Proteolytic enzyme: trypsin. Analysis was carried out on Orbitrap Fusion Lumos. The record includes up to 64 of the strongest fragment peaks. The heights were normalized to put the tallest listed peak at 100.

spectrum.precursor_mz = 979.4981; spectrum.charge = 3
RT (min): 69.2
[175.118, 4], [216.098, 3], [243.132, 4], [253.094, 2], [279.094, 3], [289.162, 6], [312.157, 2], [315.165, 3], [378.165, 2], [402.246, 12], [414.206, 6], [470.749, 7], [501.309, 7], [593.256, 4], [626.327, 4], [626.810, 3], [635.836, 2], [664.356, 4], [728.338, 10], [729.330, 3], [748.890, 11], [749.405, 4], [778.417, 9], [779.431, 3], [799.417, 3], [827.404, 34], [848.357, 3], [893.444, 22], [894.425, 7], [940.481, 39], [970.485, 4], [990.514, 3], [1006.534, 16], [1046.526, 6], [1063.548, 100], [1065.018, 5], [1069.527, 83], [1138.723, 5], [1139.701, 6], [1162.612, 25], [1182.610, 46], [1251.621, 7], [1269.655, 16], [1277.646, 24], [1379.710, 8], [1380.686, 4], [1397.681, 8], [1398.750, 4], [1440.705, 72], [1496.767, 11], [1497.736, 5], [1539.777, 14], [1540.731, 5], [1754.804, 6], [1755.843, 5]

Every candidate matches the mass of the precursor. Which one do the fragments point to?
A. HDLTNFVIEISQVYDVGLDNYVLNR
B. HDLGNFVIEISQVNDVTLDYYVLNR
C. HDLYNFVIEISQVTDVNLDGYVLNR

Answer: A

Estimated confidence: 99%
Annotation:
- y1, 175.118
- internal-TN, 216.098
- internal-IE, 243.132
- b2, 253.094
- y2, 289.162
- internal-SQV, 315.165
- internal-VYD, 378.165
- y3, 402.246
- b7 2+, 414.206
- b8 2+, 470.749
- y4, 501.309
- b11-H2O 2+, 626.327
- b11-NH3 2+, 626.810
- b6, 728.338
- b13 2+, 748.890
- y6, 778.417
- b7, 827.404
- y7, 893.444
- b8, 940.481
- y8, 1006.534
- y9-NH3, 1046.526
- y9, 1063.548
- b9, 1069.527
- y10, 1162.612
- b10, 1182.610
- b11-H2O, 1251.621
- b11, 1269.655
- y11, 1277.646
- b12-H2O, 1379.710
- b12-NH3, 1380.686
- b12, 1397.681
- y12, 1440.705
- b13, 1496.767
- y13, 1539.777